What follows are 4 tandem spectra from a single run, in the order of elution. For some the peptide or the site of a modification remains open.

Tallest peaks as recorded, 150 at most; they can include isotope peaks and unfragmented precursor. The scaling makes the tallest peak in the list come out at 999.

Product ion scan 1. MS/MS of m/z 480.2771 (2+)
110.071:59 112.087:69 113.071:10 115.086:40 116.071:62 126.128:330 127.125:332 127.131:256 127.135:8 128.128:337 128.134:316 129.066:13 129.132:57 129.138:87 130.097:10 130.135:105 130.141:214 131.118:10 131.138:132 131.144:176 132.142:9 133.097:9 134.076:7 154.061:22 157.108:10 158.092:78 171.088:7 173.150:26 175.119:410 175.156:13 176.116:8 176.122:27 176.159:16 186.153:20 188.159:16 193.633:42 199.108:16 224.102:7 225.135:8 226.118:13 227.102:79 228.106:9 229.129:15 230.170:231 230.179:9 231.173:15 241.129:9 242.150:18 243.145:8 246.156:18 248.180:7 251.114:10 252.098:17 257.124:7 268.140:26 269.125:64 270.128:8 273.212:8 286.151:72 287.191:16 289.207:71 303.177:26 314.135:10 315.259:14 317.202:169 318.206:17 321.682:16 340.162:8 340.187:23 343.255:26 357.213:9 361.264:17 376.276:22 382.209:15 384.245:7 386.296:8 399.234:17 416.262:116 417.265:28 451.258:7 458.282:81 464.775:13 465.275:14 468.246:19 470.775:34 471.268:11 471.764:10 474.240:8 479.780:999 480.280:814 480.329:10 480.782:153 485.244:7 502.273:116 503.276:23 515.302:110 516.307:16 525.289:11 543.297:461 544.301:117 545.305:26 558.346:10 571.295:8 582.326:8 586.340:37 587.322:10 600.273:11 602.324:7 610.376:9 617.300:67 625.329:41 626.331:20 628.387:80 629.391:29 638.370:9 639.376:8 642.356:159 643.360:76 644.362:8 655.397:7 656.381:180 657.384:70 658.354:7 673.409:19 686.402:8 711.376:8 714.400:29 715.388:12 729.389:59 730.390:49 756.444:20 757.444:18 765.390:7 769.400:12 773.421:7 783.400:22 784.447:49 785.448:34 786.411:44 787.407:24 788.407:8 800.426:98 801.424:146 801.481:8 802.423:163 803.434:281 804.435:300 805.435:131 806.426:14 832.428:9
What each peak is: y1 = 175.119; y2 = 246.156; y3 = 303.177; y5 = 502.273; y6 = 617.300; b1 = 343.255; b2 = 458.282; b5 = 714.400; y1-H2O = 157.108; y1-NH3 = 158.092; y2-NH3 = 229.129; y3-NH3 = 286.151; y5-NH3 = 485.244; y6-NH3 = 600.273; a1 = 315.259; a5 = 686.402; parent-H2O++ = 471.268; parent-NH3++ = 471.764; parent++ = 480.280; imm(R-NH3) = 112.087; intact tag = 230.170; reporter ion = 126.128; reporter ion = 127.125; reporter ion = 127.131; reporter ion = 127.135; reporter ion = 128.128; reporter ion = 128.134; reporter ion = 129.132; reporter ion = 129.138; reporter ion = 130.135; reporter ion = 130.141; reporter ion = 131.138; reporter ion = 131.144; reporter ion 13C = 132.142; y1 13C = 176.122; intact tag 13C = 231.173; parent++ 13C = 480.782; y5 13C = 503.276
Suggested sequence: [+229.1629]-LDAQGAR (confidence 35%)

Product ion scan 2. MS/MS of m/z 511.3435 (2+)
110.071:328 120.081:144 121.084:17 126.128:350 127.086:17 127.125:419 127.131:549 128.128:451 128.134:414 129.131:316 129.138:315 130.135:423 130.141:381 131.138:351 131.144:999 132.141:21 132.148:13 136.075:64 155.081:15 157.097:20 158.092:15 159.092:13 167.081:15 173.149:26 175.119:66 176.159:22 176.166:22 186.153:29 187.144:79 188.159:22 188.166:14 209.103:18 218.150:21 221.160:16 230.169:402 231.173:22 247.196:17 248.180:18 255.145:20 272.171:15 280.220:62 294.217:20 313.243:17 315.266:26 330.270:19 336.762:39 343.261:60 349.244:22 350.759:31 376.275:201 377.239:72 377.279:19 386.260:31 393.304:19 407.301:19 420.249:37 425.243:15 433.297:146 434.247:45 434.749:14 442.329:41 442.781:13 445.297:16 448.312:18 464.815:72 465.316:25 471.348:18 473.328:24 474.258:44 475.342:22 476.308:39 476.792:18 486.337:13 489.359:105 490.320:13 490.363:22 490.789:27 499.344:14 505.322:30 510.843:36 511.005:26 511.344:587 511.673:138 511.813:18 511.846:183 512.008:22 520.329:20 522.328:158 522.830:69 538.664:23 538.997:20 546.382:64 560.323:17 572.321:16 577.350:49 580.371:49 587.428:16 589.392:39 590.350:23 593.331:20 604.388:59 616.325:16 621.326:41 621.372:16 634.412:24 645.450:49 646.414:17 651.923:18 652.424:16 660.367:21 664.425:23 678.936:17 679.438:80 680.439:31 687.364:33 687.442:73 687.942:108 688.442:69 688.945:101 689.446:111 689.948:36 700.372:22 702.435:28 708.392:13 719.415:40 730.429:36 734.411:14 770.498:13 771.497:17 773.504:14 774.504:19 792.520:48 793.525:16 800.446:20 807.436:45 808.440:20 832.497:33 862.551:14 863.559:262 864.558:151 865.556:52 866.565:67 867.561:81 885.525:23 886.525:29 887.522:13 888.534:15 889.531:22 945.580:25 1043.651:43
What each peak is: no assignments
Suggested sequence: no confident match

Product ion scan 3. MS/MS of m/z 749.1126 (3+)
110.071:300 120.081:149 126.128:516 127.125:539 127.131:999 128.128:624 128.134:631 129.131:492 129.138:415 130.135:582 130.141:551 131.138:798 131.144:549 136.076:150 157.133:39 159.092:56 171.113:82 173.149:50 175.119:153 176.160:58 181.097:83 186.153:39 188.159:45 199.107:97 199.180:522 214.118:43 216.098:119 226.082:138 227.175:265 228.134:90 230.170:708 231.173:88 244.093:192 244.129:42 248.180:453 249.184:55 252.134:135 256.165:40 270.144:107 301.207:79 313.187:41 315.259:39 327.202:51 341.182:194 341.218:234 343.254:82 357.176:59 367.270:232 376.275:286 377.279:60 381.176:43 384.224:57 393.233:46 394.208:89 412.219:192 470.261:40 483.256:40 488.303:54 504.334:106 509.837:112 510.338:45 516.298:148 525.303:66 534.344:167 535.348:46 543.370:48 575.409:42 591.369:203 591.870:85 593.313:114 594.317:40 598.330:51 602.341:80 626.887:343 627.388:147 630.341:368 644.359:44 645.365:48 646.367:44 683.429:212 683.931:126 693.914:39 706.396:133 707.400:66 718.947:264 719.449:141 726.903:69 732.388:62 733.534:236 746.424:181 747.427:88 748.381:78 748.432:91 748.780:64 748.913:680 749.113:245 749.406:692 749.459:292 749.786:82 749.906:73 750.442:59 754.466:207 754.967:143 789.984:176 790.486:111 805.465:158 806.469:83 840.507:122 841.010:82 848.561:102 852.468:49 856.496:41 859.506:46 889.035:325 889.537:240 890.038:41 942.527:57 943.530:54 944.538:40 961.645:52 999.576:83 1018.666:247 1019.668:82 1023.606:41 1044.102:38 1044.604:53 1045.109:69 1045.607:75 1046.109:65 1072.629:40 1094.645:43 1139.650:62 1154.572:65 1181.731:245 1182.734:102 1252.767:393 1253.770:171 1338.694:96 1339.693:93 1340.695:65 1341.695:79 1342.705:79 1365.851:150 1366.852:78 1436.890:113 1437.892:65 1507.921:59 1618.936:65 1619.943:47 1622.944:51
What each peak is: no assignments
Suggested sequence: none found

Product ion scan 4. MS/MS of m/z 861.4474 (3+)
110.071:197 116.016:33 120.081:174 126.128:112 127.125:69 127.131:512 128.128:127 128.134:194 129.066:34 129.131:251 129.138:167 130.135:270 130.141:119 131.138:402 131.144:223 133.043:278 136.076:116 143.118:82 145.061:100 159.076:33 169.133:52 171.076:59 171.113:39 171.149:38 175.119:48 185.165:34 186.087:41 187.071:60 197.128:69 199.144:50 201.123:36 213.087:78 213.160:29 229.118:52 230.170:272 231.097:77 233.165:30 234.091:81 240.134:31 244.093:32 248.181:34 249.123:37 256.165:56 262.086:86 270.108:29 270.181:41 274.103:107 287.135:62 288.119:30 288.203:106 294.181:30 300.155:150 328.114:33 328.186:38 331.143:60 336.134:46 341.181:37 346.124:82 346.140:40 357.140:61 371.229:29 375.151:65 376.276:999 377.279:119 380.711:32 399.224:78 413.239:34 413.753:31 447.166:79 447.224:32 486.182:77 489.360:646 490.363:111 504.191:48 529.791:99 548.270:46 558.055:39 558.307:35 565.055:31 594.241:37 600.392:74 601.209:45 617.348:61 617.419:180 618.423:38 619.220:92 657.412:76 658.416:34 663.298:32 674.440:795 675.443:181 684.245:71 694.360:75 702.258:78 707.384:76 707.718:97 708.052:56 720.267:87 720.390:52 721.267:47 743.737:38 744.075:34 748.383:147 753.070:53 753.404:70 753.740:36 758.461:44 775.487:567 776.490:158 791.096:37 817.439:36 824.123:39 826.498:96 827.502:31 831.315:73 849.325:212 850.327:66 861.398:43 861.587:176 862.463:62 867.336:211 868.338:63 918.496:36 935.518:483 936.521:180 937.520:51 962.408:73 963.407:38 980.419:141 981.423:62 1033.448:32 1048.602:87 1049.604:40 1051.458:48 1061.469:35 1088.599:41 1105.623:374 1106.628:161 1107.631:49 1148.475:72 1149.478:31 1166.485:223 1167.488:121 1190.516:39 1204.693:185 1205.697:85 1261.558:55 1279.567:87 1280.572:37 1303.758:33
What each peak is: no assignments
Suggested sequence: no confident match

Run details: Source species: Mus musculus. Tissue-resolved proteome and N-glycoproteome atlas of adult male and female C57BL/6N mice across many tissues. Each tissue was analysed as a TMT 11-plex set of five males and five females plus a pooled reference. Tissue lysis in RIPA, acetone precipitation, trypsin digestion, TMT11plex labelling, ZIC-HILIC glycopeptide enrichment; Vanquish Neo nanoLC, Orbitrap Exploris 240, DDA stepped HCD. Recorded for this sample: strain: C57BL/6N; sex: male and female mixed in TMT set. Digestion: trypsin. Mass spectrometer: Orbitrap Exploris 240. Fragmentation method: HCD.